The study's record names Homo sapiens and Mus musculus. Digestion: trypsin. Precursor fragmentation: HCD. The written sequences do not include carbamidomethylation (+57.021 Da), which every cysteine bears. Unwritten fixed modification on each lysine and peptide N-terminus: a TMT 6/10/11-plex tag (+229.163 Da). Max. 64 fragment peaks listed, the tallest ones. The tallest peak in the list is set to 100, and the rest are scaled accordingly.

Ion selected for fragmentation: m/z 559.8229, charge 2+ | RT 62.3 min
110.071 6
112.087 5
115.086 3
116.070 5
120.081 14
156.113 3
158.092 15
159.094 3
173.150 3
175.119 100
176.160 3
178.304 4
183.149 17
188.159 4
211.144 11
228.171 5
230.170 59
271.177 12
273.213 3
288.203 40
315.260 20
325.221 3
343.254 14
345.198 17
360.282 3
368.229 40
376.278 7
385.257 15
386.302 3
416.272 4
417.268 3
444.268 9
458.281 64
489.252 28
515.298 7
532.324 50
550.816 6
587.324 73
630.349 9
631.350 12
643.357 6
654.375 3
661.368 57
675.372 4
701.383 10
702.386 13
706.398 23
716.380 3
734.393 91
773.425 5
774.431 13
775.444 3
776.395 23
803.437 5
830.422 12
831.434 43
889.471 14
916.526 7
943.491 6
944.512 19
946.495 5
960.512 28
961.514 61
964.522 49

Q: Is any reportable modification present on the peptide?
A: No, none to report.

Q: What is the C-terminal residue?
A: Arginine, i.e. R.

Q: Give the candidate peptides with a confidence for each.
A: IDEFPIR
Estimated confidence: near certain

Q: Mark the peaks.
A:
ion	m/z
Imm-R-NH3	112.087
Imm-F	120.081
y1-NH3	158.092
y1-NH3 isotope	159.094
y1	175.119
int. PI-CO	183.149
int. PI	211.144
intact tag	230.170
y2-NH3	271.177
y2	288.203
a1	315.260
b1	343.254
y3-NH3	368.229
y3	385.257
b2	458.281
y4-NH3	515.298
y4	532.324
precursor-H2O++	550.816
b3	587.324
y5-H2O	643.357
y5	661.368
a4	706.398
b4-H2O	716.380
b4	734.393
y6	776.395

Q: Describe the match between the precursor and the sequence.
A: The expected m/z is 559.8240, making the error -2.0 ppm.